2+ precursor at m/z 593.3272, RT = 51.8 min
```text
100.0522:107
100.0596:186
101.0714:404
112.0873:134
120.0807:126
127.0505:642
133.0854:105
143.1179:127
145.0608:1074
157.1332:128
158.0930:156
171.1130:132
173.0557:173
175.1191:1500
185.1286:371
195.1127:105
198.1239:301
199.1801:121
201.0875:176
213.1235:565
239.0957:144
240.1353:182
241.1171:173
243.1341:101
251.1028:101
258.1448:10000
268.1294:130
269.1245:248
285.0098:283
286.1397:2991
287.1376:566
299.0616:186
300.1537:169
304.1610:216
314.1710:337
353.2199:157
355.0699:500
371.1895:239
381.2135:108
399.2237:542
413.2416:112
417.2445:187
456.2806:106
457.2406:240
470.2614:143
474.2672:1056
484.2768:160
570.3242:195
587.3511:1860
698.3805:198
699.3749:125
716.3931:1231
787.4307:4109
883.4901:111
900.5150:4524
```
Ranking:
#1 [Carbamidomethyl]-DLLAELGLER, 0.80
#2 D[Carbamidomethyl]LLAELGLER, 0.10
Localization is not certain.
From protein: ABC transporter (A1356_02545, A0A177NW98) | Location: 128-137 | Observed mass: 1184.640 Da
Identified fragments for the first candidate: 112.09 [imm(R-NH3)], 143.12 [internal-LG-CO], 145.06 [a1], 157.13 [internal-LA-CO], 158.09 [y1-NH3], 171.11 [internal-LG], 173.06 [b1], 175.12 [y1], 185.13 [internal-LA], 201.09 [internal-AE], 243.13 [internal-EL], 258.14 [a2], 268.13 [b2-H2O], 286.14 [b2], 287.14 [y2-NH3], 300.15 [internal-ELG], 304.16 [y2], 314.17 [internal-LAE], 371.19 [internal-AELG], 381.21 [b3-H2O], 399.22 [b3], 413.24 [internal-ELGL], 417.24 [y3], 457.24 [y4-NH3], 470.26 [b4], 474.27 [y4], 570.32 [y5-NH3], 587.35 [y5], 698.38 [y6-H2O], 716.39 [y6], 787.43 [y7], 883.49 [y8-NH3], 900.52 [y8]

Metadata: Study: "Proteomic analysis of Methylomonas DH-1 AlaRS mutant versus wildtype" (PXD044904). Derived from Methylomonas sp. The sample: strain: DH-1; material: cells; medium: nitrate mineral salts medium with 20% methane. Enzyme used for proteolysis: trypsin. Run on Q Exactive Plus, fragmented with HCD.